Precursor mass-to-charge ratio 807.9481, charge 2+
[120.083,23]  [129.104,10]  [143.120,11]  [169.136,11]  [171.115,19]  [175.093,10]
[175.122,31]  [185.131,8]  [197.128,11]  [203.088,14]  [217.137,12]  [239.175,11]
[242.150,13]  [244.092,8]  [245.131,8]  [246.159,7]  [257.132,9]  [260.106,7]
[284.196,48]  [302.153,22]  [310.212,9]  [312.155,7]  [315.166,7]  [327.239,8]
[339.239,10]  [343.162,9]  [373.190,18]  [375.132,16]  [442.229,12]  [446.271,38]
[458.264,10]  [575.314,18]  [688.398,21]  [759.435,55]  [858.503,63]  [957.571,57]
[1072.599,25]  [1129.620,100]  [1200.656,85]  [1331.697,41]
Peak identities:
246.16  y2 +AR
446.27  y4 +SL
575.31  y5 +E
688.40  y6 +I
759.44  y7 +A
858.50  y8 +V
957.57  y9 +V
1072.60  y10 +D
1129.62  y11 +G
1200.66  y12 +A
1331.70  y13 +M
284.20  b3 +LGI
143.12  a2
217.14  int. IM-CO
244.09  int. AGD
245.13  int. IM
260.11  int. MAG
302.15  int. GIM
343.16  int. AGDV
373.19  int. GIMA
375.13  int. MAGD
Best match: LGIMAGDVVAIESLAR
Reliability: 99%
Mods: none; Elemental formula: C70H123N19O22S; Theoretical neutral mass: 1613.8811 Da; Share of listed intensity explained: 74%; Bonds covered: 11 of 15; From protein: Uncharacterized protein (TDE_2439, Q73JP3); Order taken from the database: L1-I3, S13-L14, A15-R16

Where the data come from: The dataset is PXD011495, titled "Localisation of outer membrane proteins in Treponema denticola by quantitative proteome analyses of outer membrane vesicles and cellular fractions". The sample derives from Treponema denticola ATCC 35405. Experimental condition: strain: ATCC 35405. enzyme=trypsin. Mass spectrometer used: Q Exactive.